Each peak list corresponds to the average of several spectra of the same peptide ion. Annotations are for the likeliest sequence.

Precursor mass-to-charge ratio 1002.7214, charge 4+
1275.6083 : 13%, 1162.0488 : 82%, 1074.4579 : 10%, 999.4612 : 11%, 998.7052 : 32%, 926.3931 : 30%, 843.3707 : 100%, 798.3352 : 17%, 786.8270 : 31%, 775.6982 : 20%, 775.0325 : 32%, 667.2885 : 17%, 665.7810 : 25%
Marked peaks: y21^2 (1162.0488), y21^3 (775.0325), y23^2 (1275.6083), b7 (798.3352), b8 (926.3931), b11^2 (665.7810), b13^2 (786.8270), b14^2 (843.3707)
Proposed peptide: HAEESLMQFQEQNLPGFLLSLSSEMASEEKPEESR
Conf.: 0.60
Other possibilities: nothing close

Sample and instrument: Sample source (organism): Zea mays. Dissociation method: CID.